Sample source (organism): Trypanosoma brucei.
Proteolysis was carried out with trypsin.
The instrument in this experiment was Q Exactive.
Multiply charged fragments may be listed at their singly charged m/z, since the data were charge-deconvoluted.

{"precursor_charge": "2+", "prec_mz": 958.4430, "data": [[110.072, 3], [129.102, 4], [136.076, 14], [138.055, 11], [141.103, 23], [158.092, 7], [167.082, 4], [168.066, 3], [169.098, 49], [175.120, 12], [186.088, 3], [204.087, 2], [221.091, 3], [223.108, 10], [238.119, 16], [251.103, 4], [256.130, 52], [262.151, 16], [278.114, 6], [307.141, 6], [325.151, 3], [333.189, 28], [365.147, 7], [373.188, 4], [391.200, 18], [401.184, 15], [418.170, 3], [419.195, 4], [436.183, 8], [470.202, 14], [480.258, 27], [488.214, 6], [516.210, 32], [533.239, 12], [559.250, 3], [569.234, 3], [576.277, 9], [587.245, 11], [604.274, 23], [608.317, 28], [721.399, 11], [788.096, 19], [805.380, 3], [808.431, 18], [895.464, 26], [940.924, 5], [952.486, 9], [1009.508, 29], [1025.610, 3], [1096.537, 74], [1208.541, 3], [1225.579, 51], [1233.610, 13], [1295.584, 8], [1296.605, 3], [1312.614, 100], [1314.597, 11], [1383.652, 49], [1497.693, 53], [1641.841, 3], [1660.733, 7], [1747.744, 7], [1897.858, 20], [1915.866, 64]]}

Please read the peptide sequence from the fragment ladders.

At charge 2+, a precursor m/z of 958.4430 gives a neutral mass of 1914.871 Da.

y ladder as read from the C-terminus, with water plus a proton (19.018) as the base:
y1 175.120: +156.102 = R
y2 262.151: +87.031 = S
y3 333.189: +71.038 = A
y4 480.258: +147.069 = F
y5 608.317: +128.059 = Q
y6 721.399: +113.082 = L/I
y7 808.431: +87.032 = S
y8 895.464: +87.033 = S
y9 1009.508: +114.044 = N
y10 1096.537: +87.029 = S
y11 1225.579: +129.042 = E
y12 1312.614: +87.035 = S
y13 1383.652: +71.038 = A
y14 1497.693: +114.041 = N
Delta mass, final y ion to intact peptide (MH+): 418.19 = unidentified residues

The b series goes from the N-terminus, and its starting value is a proton (1.007):
b2 169.098: +168.091 = a gap consistent with A + P
b3 256.130: +87.032 = S
b4 419.195: +163.065 = Y
b5 533.239: +114.044 = N
b6 604.274: +71.035 = A

These singly charged ions give only part of the sequence: <gap 168.091>SYNASESNSSLQFASR. I and L are not distinguished.

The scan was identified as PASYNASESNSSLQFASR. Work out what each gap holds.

168.091 = PA (calculated 168.090)
Its calculated mass is 1914.871 Da, and the precursor gives 1914.871.

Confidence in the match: near certain
Fragment assignments: 136.076 [imm. Y] | 141.103 [a2] | 158.092 [y1-NH3] | 169.098 [b2] | 175.120 [y1] | 186.088 [int(NA)] | 223.108 [int(SY-CO)] | 238.119 [b3-H2O] | 251.103 [int(SY)] | 256.130 [b3] | 262.151 [y2] | 278.114 [int(YN)] | 333.189 [y3] | 365.147 [int(SYN)] | 391.200 [a4] | 401.184 [b4-H2O] | 419.195 [b4] | 436.183 [int(ASYN)] | 480.258 [y4] | 516.210 [b5-NH3] | 533.239 [b5] | 576.277 [a6] | 587.245 [b6-NH3] | 604.274 [b6] | 608.317 [y5] | 721.399 [y6] | 808.431 [y7] | 895.464 [y8] | 1009.508 [y9] | 1096.537 [y10] | 1225.579 [y11] | 1295.584 [y12-NH3] | 1312.614 [y12] | 1383.652 [y13] | 1497.693 [y14]